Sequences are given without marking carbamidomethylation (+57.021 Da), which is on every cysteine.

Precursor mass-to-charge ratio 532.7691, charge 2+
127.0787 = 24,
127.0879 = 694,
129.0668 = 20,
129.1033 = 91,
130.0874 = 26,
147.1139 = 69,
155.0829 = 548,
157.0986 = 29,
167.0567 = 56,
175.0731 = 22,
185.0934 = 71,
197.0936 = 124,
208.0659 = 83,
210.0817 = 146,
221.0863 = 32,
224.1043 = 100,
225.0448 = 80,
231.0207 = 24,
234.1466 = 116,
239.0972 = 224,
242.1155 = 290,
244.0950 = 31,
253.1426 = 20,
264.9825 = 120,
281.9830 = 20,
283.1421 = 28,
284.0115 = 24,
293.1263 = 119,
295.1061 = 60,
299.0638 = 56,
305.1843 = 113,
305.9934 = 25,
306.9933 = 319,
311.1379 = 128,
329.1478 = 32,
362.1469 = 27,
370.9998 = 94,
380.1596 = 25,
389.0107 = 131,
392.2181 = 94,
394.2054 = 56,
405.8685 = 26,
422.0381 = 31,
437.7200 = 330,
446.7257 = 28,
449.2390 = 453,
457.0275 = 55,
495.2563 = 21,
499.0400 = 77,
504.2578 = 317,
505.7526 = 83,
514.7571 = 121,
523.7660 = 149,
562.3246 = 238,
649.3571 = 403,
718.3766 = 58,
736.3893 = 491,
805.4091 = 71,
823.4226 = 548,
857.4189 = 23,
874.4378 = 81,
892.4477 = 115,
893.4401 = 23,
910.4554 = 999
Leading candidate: GPSSSSIGSASK
Reliability: 0.99
PTMs: none; Chemical formula: C42H73N13O19; Precursor error: +8.5 ppm; Explained intensity: 69%; Organism: Homo sapiens; Stretches of unproven order: none
Interpreted peaks: y1 at 147.11; y2 at 234.15; y3 at 305.18; y4 at 392.22; y5 at 449.24; y6 at 562.32; y7 at 649.36; y8 at 736.39; y9 at 823.42; y10 at 910.46; y11^2+ at 504.26; b2 at 155.08; b3 at 242.12; b4 at 329.15; y1-18 at 129.10; y1-17 at 130.09; y8-18 at 718.38; y9-18 at 805.41; y10-18 at 892.45; y10-18^2+ at 446.73; y11-18^2+ at 495.26; b3-18 at 224.10; b4-18 at 311.14; a2 at 127.09; parent-18^2+ at 523.77; internal PS-28 at 157.10; internal SS at 175.07; internal PS at 185.09

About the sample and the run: Sample species: Homo sapiens. The method of fragmentation was HCD.